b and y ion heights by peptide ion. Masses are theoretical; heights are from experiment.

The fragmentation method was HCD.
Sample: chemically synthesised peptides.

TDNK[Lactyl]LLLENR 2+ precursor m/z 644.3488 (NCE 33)
175.119 (48) y1
217.082 (13) b2
289.162 (24) y2
331.125 (8) b3
418.204 (20) y3
479.290 (2) y7²⁺
531.241 (34) b4
531.289 (40) y4
536.311 (2) y8²⁺
644.373 (100) y5
757.457 (66) y6
957.573 (17) y7
1071.616 (14) y8
1186.643 (2) y9

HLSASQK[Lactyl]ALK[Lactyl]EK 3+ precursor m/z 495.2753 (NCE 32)
147.113 (21) y1
251.150 (42) b2
276.155 (27) y2
295.181 (1) y4²⁺
330.700 (2) y5²⁺
338.182 (19) b3
409.219 (23) b4
412.717 (43) b7²⁺
430.758 (9) y6²⁺
448.235 (1) b8²⁺
476.271 (69) y3
496.251 (92) b5
504.777 (3) b9²⁺
573.822 (2) y9²⁺
589.356 (76) y4
624.310 (38) b6
660.393 (100) y5
669.357 (5) b11²⁺
824.426 (3) b7
860.509 (28) y6
895.463 (6) b8
988.567 (1) y7

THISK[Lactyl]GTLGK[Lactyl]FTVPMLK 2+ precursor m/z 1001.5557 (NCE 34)
147.113 (9) y1
239.114 (100) b2
260.197 (23) y2
352.198 (45) b3
391.237 (6) y3
439.230 (10) b4
488.290 (98) y4
518.299 (2) y8²⁺
587.359 (7) y5
639.346 (8) b5
657.856 (2) b11²⁺
688.406 (5) y6
696.367 (5) b6
797.415 (7) b7
835.475 (4) y7
882.502 (2) y15²⁺
910.499 (7) b8
967.521 (6) b9
1092.612 (7) y9
1167.637 (10) b10
1306.744 (2) y11
1314.705 (5) b11
1363.765 (7) y12
1415.753 (4) b12
1514.821 (7) b13
1563.881 (3) y13
1650.913 (7) y14
1763.998 (3) y15

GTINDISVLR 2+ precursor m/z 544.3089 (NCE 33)
159.076 (9) b2
175.119 (19) y1
272.160 (2) b3
288.203 (8) y2
386.203 (1) b4
387.271 (8) y3
465.274 (1) y8²⁺
474.303 (57) y4
501.230 (2) b5
587.388 (45) y5
702.414 (42) y6
816.457 (100) y7
913.499 (2) b9
929.541 (19) y8

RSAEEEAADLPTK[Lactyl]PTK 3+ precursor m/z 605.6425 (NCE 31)
147.113 (15) y1
158.092 (4) b3²⁺
248.160 (5) y2
273.168 (1) y4²⁺
287.135 (1) b5²⁺
315.178 (5) b3
345.213 (33) y3
351.656 (11) b6²⁺
372.219 (43) y6²⁺
387.175 (18) b7²⁺
422.693 (6) b8²⁺
444.220 (8) b4
480.207 (1) b9²⁺
486.274 (1) y8²⁺
521.793 (1) y9²⁺
545.329 (22) y4
557.311 (1) y10²⁺
573.263 (20) b5
646.377 (11) y5
686.354 (1) y12²⁺
702.305 (41) b6
743.430 (100) y6
773.342 (28) b7
786.394 (1) y14²⁺
829.910 (1) y15²⁺
844.380 (6) b8
856.514 (6) y7
959.406 (83) b9
971.541 (10) y8
1042.578 (4) y9
1072.491 (9) b10
1169.543 (1) b11